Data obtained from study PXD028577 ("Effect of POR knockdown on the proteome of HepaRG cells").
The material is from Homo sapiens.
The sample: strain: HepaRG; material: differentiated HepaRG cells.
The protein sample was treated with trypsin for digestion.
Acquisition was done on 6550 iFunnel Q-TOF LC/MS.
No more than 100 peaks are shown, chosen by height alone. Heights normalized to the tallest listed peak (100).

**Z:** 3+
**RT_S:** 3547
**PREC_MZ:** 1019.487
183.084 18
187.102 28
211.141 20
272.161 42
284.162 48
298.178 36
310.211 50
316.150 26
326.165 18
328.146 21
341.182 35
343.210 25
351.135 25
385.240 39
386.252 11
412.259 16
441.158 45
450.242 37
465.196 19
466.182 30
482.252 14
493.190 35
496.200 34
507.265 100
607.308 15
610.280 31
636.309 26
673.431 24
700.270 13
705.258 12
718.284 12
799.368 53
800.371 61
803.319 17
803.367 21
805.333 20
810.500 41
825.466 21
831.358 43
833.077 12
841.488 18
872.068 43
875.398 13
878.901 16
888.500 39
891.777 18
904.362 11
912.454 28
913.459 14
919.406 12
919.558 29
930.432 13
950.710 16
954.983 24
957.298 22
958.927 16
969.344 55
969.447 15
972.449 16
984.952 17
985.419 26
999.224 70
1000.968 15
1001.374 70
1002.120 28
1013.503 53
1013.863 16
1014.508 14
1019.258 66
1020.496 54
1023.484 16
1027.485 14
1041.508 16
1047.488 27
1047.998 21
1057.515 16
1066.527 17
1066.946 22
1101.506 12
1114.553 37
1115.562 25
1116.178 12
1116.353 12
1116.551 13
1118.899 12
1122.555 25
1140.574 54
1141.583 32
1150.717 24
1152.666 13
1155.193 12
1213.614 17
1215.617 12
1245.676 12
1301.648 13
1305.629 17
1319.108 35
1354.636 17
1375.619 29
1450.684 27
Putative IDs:
1. SALLDSDEPLVYFYDDVTTLYEGFQR: confident, 99%
Bond coverage: 14 of 25 | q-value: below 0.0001 | Precursor neutral mass: 3055.439 Da | Stretches of unproven order: S1-L3, D5-E8, P9-L10, Y12-F13, Y14-D16, F24-R26
Interpreted peaks:
450.242 y3
507.265 y4
636.309 y5
799.368 y6
912.454 y7
1013.503 y8
1114.553 y9
1213.614 y10
607.308 y10++
958.927 y15++
272.161 b3
385.240 b4
831.358 b8
1041.508 b10
1140.574 b11
1450.684 b13
482.252 b5-H2O
1023.484 b10-H2O
1122.555 b11-H2O
310.211 int. PLV
316.150 int. LDS
493.190 int. YDDV
913.459 y7 M+1
1014.508 y8 M+1
1115.562 y9 M+1
1141.583 b11 M+1